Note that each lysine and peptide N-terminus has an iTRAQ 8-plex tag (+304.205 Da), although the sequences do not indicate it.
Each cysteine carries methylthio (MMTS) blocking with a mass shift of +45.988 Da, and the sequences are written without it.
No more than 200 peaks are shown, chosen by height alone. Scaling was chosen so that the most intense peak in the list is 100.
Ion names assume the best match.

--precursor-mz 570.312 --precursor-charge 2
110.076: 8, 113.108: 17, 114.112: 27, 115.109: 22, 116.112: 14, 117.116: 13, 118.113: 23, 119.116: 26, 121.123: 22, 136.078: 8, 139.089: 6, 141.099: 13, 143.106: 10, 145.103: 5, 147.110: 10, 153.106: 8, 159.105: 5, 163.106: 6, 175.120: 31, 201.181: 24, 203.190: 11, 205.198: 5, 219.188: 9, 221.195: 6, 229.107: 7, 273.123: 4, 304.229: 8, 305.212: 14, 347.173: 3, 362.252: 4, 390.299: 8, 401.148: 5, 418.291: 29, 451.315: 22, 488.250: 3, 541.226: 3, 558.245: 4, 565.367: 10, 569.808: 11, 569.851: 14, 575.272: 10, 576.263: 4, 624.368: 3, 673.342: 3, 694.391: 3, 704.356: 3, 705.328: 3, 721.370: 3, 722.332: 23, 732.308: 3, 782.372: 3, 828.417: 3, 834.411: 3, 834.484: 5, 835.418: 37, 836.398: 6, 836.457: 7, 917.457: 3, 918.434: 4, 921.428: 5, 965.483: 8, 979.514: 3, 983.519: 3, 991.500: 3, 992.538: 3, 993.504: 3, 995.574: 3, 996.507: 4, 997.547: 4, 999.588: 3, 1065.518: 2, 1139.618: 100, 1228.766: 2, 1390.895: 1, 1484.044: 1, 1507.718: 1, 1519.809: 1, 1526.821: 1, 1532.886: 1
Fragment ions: y1 175.12, y3 347.17, y5 575.27, y6 722.33, b1 418.29, b2 565.37, y2-NH3 273.12, y5-NH3 558.25, a1 390.30, precursor 1139.62, int(PMGD) 401.15, tag ion 305.21, reporter ion 113.11, reporter ion 114.11, reporter ion 115.11, reporter ion 116.11, reporter ion 117.12, reporter ion 118.11, reporter ion 119.12, reporter ion 121.12
Top hit: IFPMGDR, leaning, 75%; alternatively another sequence or form, doubtful, 25%

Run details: Sampled organism(s): Homo sapiens. Sample conditions: strain: Calu-3; material: cells. Protein digestion was performed with trypsin. Run on TripleTOF 5600.